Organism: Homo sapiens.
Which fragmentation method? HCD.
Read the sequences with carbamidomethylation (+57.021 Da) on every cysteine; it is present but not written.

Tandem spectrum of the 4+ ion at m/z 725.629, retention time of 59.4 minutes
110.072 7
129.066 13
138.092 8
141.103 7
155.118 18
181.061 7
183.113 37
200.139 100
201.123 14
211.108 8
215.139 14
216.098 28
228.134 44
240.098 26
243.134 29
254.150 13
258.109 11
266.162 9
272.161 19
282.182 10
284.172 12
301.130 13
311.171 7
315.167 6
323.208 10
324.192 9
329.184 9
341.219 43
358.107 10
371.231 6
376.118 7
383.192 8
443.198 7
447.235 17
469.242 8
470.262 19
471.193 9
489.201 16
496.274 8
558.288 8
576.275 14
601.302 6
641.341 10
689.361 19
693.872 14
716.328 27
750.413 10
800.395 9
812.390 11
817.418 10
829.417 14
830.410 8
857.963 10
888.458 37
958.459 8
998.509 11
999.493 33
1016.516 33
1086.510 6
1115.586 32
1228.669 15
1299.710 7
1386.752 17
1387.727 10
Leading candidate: NLLEMDIEQVSQLSALVQAQLEYHK, secure
Modifications: none | Backbone bonds with an ion: 21 of 24 | Observed mass: 2898.487 Da
Assigned peaks:
110.072 → imm H
183.113 → internal LS-H2O
200.139 → a2
201.123 → internal LS
211.108 → b2-NH3
215.139 → internal LE-CO
216.098 → internal SQ
228.134 → b2
240.098 → internal EQ-H2O
243.134 → internal LE
254.150 → internal LSA-H2O
258.109 → internal EQ
266.162 → y2-H2O
272.161 → internal LSA
284.172 → y2
301.130 → internal YH
311.171 → internal SQL-H2O
315.167 → internal QVS
323.208 → b3-H2O
324.192 → b3-NH3
329.184 → internal SQL
341.219 → b3
358.107 → internal EMD-H2O
371.231 → internal SALV
376.118 → internal EMD
447.235 → y3
470.262 → b4
489.201 → internal LEMD
576.275 → y4
601.302 → b5
689.361 → y5
693.872 → y12^2
716.328 → b6
750.413 → y13^2
800.395 → y6-NH3
812.390 → b7-NH3
817.418 → y6
829.417 → b7
857.963 → y15^2
888.458 → y7
958.459 → b8
998.509 → y8-H2O
999.493 → y8-NH3
1016.516 → y8
1086.510 → b9
1115.586 → y9
1228.669 → y10
1299.710 → y11